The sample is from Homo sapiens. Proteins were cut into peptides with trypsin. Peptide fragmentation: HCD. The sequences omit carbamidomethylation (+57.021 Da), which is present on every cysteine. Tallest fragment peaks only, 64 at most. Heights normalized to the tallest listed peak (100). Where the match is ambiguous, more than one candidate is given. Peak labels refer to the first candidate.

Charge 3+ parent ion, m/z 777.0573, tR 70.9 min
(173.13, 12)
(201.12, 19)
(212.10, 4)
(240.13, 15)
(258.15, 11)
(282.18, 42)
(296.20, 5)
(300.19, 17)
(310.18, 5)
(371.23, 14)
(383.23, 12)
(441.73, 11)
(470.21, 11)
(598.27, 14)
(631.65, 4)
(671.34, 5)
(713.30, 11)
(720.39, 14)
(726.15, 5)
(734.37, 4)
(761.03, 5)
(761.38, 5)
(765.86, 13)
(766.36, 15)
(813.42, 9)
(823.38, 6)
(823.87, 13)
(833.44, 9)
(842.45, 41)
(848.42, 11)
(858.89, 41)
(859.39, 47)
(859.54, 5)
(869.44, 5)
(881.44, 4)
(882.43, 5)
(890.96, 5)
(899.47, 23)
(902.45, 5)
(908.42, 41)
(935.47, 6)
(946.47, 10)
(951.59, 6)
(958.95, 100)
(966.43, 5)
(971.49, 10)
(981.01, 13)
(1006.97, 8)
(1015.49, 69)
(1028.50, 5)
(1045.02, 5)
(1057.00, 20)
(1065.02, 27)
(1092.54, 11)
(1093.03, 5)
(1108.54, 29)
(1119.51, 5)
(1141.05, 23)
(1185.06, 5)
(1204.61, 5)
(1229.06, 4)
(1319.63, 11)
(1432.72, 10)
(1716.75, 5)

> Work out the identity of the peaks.
310.18 y2 | 470.21 y3 | 598.27 y4 | 713.30 y5 | 765.86 y12²⁺ | 1716.75 y14 | 858.89 y14²⁺ | 908.42 y15²⁺ | 958.95 y16²⁺ | 1015.49 y17²⁺ | 1065.02 y18²⁺ | 1108.54 y19²⁺ | 201.12 b2 | 300.19 b3 | 1006.97 y17-NH3²⁺ | 282.18 b3-H2O | 173.13 a2 | 766.36 y12²⁺ M+1 | 859.39 y14²⁺ M+1

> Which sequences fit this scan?
1. ISVLTVADTVRTCSLDQCYK | high, 99%

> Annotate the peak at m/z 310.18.
What appears at m/z 310.18 is y2, namely the last 2 residues (YK), charge 1+.

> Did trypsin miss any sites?
It contains 1, located after R11.

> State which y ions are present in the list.
y2, y3, y4, y5, y12, y14, y15, y16, y17, y18 and y19.

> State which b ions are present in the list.
b2 and b3.